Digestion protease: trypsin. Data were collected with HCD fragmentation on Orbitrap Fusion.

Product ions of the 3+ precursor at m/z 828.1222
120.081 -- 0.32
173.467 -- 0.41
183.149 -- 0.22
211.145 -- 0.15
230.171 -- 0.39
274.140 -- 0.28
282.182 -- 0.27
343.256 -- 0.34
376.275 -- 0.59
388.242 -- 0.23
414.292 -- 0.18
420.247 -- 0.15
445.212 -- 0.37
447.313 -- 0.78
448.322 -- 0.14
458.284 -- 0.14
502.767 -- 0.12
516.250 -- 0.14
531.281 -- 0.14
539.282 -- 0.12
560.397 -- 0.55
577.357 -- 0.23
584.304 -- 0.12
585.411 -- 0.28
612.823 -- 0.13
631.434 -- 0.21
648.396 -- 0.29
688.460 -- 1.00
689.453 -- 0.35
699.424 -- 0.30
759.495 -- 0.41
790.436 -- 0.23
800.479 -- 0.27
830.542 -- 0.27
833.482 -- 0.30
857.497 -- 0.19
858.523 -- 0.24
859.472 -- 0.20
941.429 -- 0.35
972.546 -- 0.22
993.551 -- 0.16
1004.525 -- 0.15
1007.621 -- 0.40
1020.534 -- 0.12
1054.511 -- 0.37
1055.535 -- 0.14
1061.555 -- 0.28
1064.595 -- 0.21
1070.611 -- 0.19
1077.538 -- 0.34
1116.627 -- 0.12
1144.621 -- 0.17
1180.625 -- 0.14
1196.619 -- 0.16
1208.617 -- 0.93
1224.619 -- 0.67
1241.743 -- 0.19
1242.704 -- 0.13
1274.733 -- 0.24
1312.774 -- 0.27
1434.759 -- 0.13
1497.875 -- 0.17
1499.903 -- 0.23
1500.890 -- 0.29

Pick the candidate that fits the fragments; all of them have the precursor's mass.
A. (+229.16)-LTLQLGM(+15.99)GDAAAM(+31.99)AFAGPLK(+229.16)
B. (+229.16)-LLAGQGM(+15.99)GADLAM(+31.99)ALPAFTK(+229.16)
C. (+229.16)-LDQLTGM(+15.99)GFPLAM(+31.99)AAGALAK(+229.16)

Choice C ((+229.16)-LDQLTGM(+15.99)GFPLAM(+31.99)AAGALAK(+229.16)). b and y ions with a match: 2 for A, 2 for B and 18 for C.

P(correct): 90%
Ions assigned: 688.46 y(5)+ | 1208.62 b(9)+ | 447.31 y(2)+ | 376.28 y(1)+ | 560.40 y(3)+ | 759.50 y(6)+ | 230.17 cleaved tag | 445.21 internal-PLAM(+31.99) | 343.26 b(1)+ | 120.08 imm. F | 699.42 b(4)+ | 1061.56 b(8)+ | 282.18 internal-PLA | 830.54 y(7)+ | 800.48 b(5)+ | 1274.73 y(11)+ | 183.15 internal-PL-CO | 1064.60 y(9)+ | 631.43 y(4)+ | 857.50 b(6)+ | 1144.62 b(9)-CH4SO+ | 993.55 y(8)+ | 1004.53 b(7)+ | 211.15 internal-PL | 458.28 b(2)+ | 1180.63 a(9)+ | 516.25 internal-PLAM(+31.99)A